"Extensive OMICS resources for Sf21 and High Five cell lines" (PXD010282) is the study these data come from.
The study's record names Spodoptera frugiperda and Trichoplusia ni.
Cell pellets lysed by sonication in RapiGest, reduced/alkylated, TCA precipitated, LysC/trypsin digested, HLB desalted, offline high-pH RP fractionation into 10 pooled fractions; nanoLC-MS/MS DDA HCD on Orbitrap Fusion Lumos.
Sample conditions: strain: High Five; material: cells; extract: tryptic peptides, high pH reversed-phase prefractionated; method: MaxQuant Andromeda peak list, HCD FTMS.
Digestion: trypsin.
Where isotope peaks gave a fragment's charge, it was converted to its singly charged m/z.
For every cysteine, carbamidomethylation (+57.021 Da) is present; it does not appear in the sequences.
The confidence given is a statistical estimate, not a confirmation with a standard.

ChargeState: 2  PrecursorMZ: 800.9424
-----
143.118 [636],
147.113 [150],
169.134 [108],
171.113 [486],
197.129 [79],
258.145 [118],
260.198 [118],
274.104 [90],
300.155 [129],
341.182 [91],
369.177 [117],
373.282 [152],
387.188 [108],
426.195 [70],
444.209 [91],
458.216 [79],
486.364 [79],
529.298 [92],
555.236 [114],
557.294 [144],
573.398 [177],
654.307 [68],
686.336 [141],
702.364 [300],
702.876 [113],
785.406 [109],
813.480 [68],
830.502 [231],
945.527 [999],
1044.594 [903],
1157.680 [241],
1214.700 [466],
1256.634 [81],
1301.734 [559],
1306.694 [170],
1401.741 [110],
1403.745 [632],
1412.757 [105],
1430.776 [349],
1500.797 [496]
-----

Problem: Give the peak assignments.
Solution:
y1: 147.113
y2: 260.198
y3: 373.282
y4: 486.364
y5: 573.398
y7: 830.502
y8: 945.527
y9: 1044.594
y10: 1157.680
y11: 1214.700
y12: 1301.734
y13: 1430.776
b2: 171.113
b3: 300.155
b4: 387.188
b5: 444.209
b6: 557.294
y7-NH3: 813.480
y13-H2O: 1412.757
b4-H2O: 369.177
b5-H2O: 426.195
a2: 143.118
a6: 529.298
internal SGL: 258.145
internal ESG: 274.104

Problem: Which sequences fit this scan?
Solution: AVESGLVDQESLLIK, probability 99%

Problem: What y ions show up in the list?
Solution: y1, y2, y3, y4, y5, y7, y8, y9, y10, y11, y12 and y13.

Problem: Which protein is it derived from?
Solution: Uncharacterized protein LOC113494126 isoform X1 (LOC113494126, A0A7E5VIJ3, Trichoplusia ni), residues 4175 to 4189.

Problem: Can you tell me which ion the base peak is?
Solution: You are looking at y8 at m/z 945.527, which corresponds to the last 8 residues (DQESLLIK), charge 1+.